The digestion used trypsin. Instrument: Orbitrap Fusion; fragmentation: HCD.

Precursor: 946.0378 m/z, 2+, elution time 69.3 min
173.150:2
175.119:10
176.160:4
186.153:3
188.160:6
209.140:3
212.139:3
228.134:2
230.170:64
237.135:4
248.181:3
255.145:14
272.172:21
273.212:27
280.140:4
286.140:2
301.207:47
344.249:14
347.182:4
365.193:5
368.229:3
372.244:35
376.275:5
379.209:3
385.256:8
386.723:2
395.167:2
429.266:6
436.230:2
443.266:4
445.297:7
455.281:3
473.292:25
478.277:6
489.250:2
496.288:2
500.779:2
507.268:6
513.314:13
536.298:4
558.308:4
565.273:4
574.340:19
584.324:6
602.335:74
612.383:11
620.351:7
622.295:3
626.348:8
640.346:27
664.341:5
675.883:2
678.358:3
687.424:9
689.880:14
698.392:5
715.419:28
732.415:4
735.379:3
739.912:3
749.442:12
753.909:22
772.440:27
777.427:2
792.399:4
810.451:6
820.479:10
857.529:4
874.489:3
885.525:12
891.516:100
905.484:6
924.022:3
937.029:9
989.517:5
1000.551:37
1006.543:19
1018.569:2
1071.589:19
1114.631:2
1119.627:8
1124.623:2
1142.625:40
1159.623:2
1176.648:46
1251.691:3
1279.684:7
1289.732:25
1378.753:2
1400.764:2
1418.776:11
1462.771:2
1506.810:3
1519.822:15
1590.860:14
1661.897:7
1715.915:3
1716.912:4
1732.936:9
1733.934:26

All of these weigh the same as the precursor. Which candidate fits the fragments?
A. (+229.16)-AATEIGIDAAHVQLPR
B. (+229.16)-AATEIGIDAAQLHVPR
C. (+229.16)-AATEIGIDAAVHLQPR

A, sequence (+229.16)-AATEIGIDAAHVQLPR. Count of matched b and y ions: 32 for A, 23 for B and 26 for C.

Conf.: 0.99
Fragment assignments: 175.119 y(1) | 209.140 internal-HV-CO | 228.134 internal-VQ | 230.170 intact tag | 237.135 internal-HV | 255.145 y(2)-NH3 | 272.172 y(2) | 273.212 a(1) | 280.140 internal-AAH | 286.140 internal-GID | 301.207 b(1) | 344.249 a(2) | 365.193 internal-HVQ | 368.229 y(3)-NH3 | 372.244 b(2) | 379.209 internal-AAHV | 385.256 y(3) | 395.167 internal-DAAH | 436.230 internal-AHVQ | 445.297 a(3) | 455.281 b(3)-H2O | 473.292 b(3) | 478.277 internal-HVQL | 496.288 y(4)-NH3 | 513.314 y(4) | 574.340 a(4) | 584.324 b(4)-H2O | 602.335 b(4) | 612.383 y(5) | 640.346 b(11)++ | 687.424 a(5) | 689.880 b(12)++ | 715.419 b(5) | 732.415 y(6)-NH3 | 749.442 y(6) | 753.909 b(13)++ | 772.440 b(6) | 810.451 b(14)++ | 820.479 y(7) | 857.529 a(7) | 874.489 y(8)-NH3 | 885.525 b(7) | 891.516 y(8) | 937.029 precursor-H2O++ | 989.517 y(9)-NH3 | 1000.551 b(8) | 1006.543 y(9) | 1071.589 b(9) | 1114.631 a(10) | 1119.627 y(10) | 1124.623 b(10)-H2O | 1142.625 b(10) | 1159.623 y(11)-NH3 | 1176.648 y(11) | 1251.691 a(11) | 1279.684 b(11) | 1289.732 y(12) | 1378.753 b(12) | 1400.764 y(13)-H2O | 1418.776 y(13) | 1506.810 b(13) | 1519.822 y(14) | 1590.860 y(15)